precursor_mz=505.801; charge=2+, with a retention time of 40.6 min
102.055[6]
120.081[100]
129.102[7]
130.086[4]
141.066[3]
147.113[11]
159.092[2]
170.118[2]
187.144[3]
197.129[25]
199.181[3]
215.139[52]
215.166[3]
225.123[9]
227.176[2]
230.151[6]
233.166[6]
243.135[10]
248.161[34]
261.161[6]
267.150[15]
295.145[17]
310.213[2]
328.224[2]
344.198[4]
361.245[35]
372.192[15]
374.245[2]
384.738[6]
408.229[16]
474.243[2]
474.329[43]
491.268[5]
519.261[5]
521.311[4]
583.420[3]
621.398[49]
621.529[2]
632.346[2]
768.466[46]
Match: ELFFIITK
Probability: 0.99
Also possible: -
Modifications: none; Chemical formula: C51H79N9O12; Share of listed intensity explained: 90%; Source protein: Thiopurine S-methyltransferase (Celly_3188, F0REJ0); Protein's organism: Cellulophaga lytica
Peak annotations:
102.055[6] a1
120.081[100] imm F
129.102[7] y1-H2O
130.086[4] y1-NH3
141.066[3] ?
147.113[11] y1
159.092[2] ?
170.118[2] ?
187.144[3] ?
197.129[25] ?
199.181[3] int(II-CO)
215.139[52] a2
215.166[3] ?
225.123[9] b2-H2O
227.176[2] int(II)
230.151[6] y2-H2O
233.166[6] int(LF-CO)
243.135[10] b2
248.161[34] y2
261.161[6] int(LF)
267.150[15] int(FF-CO)
295.145[17] int(FF)
310.213[2] int(IIT-H2O)
328.224[2] int(IIT)
344.198[4] ?
361.245[35] y3
372.192[15] b3-H2O
374.245[2] int(FII)
384.738[6] y6++
408.229[16] int(LFF)
474.243[2] ?
474.329[43] y4
491.268[5] ?
519.261[5] b4-H2O
521.311[4] int(LFFI)
583.420[3] ?
621.398[49] y5
621.529[2] ?
632.346[2] b5-H2O
768.466[46] y6

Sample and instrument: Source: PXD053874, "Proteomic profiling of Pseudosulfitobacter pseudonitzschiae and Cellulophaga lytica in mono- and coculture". The study covers Cellulophaga lytica and Pseudosulfitobacter pseudonitzschiae. Experimental condition: material: cells from agar colonies; medium: RMAR agar (1.2% agar). The peptides come from proteins digested with trypsin. The mass spectrometer used was Orbitrap Exploris 480, with HCD as the fragmentation method.